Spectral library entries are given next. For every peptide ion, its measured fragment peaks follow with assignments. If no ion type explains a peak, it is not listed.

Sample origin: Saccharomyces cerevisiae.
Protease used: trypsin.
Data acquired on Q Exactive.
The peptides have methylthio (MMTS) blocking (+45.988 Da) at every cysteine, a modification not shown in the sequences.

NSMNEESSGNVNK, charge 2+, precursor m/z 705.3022
productMz:104.053 ab:70 annotation:immonium M
productMz:129.102 ab:24 annotation:y_1-H2O
productMz:147.112 ab:22 annotation:y_1
productMz:174.086 ab:74 annotation:a_2
productMz:202.082 ab:94 annotation:b_2
productMz:261.154 ab:21 annotation:y_2
productMz:333.122 ab:39 annotation:b_3
productMz:531.291 ab:25 annotation:y_5
productMz:618.315 ab:30 annotation:y_6
productMz:834.391 ab:100 annotation:y_8
productMz:1077.462 ab:92 annotation:y_10
productMz:1208.503 ab:25 annotation:y_11
Match confidence: 0.99

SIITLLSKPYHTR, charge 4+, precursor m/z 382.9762
productMz:110.071 ab:6 annotation:immonium H
productMz:173.128 ab:100 annotation:a_2
productMz:175.118 ab:6 annotation:y_1
productMz:187.144 ab:43 annotation:int(IT-CO)
productMz:197.127 ab:9 annotation:int(IT-H2O)
productMz:199.180 ab:9 annotation:int(II-CO)
productMz:201.123 ab:16 annotation:b_2
productMz:215.138 ab:19 annotation:int(IT)
productMz:216.133 ab:20 annotation:int(SK)
productMz:227.174 ab:7 annotation:int(II)
productMz:337.172 ab:4 annotation:y_5++
productMz:501.278 ab:12 annotation:y_8++
productMz:557.821 ab:7 annotation:y_9++
productMz:608.343 ab:3 annotation:y_10++
productMz:673.340 ab:87 annotation:y_5
productMz:801.429 ab:6 annotation:y_6
productMz:888.468 ab:21 annotation:y_7
productMz:1001.545 ab:6 annotation:y_8
Match confidence: 0.99

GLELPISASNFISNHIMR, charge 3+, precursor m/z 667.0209
productMz:143.117 ab:100 annotation:a_2
productMz:171.112 ab:99 annotation:b_2
productMz:175.118 ab:39 annotation:y_1
productMz:300.155 ab:79 annotation:b_3
productMz:670.342 ab:11 annotation:y_5
productMz:688.839 ab:11 annotation:y_12++
productMz:757.376 ab:50 annotation:y_6
productMz:870.450 ab:35 annotation:y_7
productMz:1017.522 ab:22 annotation:y_8
productMz:1218.600 ab:30 annotation:y_10
productMz:1376.670 ab:46 annotation:y_12
Match confidence: 0.99

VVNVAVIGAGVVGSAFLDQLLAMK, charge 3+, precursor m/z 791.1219
productMz:171.112 ab:17 annotation:int(VA)
productMz:171.149 ab:64 annotation:a_2
productMz:186.123 ab:22 annotation:int(VN-CO)
productMz:199.143 ab:46 annotation:b_2
productMz:214.117 ab:35 annotation:int(VN)
productMz:244.091 ab:17 annotation:int(DQ)
productMz:278.153 ab:37 annotation:y_2
productMz:285.155 ab:60 annotation:int(NVA)
productMz:313.186 ab:100 annotation:b_3
productMz:349.189 ab:77 annotation:y_3
productMz:357.175 ab:22 annotation:int(LDQ)
productMz:384.220 ab:76 annotation:int(VNVA)
productMz:412.256 ab:33 annotation:b_4
productMz:462.273 ab:44 annotation:y_4
productMz:483.291 ab:74 annotation:b_5
productMz:565.336 ab:22 annotation:b_6-NH3
productMz:575.358 ab:23 annotation:y_5
productMz:582.359 ab:61 annotation:b_6
productMz:695.449 ab:27 annotation:b_7
productMz:703.414 ab:35 annotation:y_6
productMz:752.463 ab:18 annotation:b_8
productMz:818.439 ab:85 annotation:y_7
productMz:880.523 ab:55 annotation:b_10
productMz:931.523 ab:73 annotation:y_8
productMz:979.584 ab:18 annotation:b_11
productMz:1078.591 ab:92 annotation:y_9
productMz:1149.618 ab:34 annotation:y_10
productMz:1236.662 ab:35 annotation:y_11
productMz:1293.684 ab:92 annotation:y_12
productMz:1392.751 ab:49 annotation:y_13
Match confidence: 0.99

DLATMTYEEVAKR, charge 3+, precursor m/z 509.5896
productMz:136.075 ab:12 annotation:immonium Y
productMz:145.097 ab:5 annotation:int(AT-CO)
productMz:173.092 ab:6 annotation:int(AT)
productMz:175.119 ab:11 annotation:y_1
productMz:201.123 ab:100 annotation:a_2
productMz:205.100 ab:11 annotation:int(TM-CO)
productMz:215.084 ab:3 annotation:int(TM-H2O)
productMz:229.118 ab:25 annotation:b_2
productMz:233.095 ab:8 annotation:int(TM)
productMz:237.123 ab:8 annotation:int(TY-CO)
productMz:265.118 ab:3 annotation:int(TY)
productMz:300.155 ab:3 annotation:b_3
productMz:303.213 ab:3 annotation:y_2
productMz:374.250 ab:8 annotation:y_3
productMz:447.737 ab:4 annotation:y_7++
productMz:473.318 ab:8 annotation:y_4
productMz:498.261 ab:8 annotation:y_8++
productMz:563.780 ab:7 annotation:y_9++
productMz:602.361 ab:15 annotation:y_5
productMz:614.306 ab:4 annotation:y_10++
productMz:640.815 ab:3 annotation:y_11-H2O++
productMz:641.309 ab:4 annotation:y_11-NH3++
productMz:649.821 ab:5 annotation:y_11++
productMz:731.403 ab:24 annotation:y_6
productMz:894.466 ab:24 annotation:y_7
productMz:995.513 ab:28 annotation:y_8
productMz:1126.553 ab:7 annotation:y_9
Match confidence: 0.99